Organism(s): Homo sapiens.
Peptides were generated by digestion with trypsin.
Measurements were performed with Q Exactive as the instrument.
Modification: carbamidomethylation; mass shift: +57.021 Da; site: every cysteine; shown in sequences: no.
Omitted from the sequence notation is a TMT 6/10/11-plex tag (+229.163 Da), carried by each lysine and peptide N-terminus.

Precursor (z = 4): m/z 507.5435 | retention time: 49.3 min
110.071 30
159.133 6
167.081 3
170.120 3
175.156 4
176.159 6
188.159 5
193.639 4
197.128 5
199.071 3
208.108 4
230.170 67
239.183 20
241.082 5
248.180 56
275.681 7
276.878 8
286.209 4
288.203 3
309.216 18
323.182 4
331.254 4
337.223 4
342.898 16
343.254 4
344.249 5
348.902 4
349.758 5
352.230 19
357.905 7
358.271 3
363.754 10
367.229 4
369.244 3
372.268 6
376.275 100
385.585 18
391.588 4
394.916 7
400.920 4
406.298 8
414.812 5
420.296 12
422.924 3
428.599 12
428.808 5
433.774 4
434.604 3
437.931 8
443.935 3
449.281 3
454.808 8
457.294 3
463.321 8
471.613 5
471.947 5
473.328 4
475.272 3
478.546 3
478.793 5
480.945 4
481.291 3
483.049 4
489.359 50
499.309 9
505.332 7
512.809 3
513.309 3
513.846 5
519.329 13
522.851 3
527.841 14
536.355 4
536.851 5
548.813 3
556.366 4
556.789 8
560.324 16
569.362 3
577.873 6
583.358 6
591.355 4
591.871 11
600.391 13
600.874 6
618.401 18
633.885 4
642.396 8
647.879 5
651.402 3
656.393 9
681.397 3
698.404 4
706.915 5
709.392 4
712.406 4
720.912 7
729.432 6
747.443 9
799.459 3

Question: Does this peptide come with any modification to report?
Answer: Modified: yes (phosphorylation on S4).

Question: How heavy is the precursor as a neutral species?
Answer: The value is 2026.145 Da, the product of (m/z − 1.00728) and 4.

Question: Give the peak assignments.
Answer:
y1+ +K: 376.275
y2+ +L: 489.359
y3+ +E: 618.401
y4+ +E: 747.443
b1++ +R: 193.639
b2++ +K: 372.268
b3++ +L: 428.808
b3+++: 286.209
y3-H2O+: 600.391
y4-H2O+: 729.432
b2-NH3++: 363.754
b3-NH3++: 420.296
b4-H3PO4++: 463.321
b5-H3PO4++: 527.841
b6-H3PO4++: 591.871
b7-H3PO4++: 656.393
b8-H3PO4++: 720.912
parent-H3PO4++++: 483.049
intact tag: 230.170

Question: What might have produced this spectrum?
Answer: RKLS(ph)EQEELK
P(correct): 0.99

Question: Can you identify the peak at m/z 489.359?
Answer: m/z 489.359 is assigned as y2+, that is, the last 2 residues (LK), charge 1+.

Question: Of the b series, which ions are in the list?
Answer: b1, b2 and b3.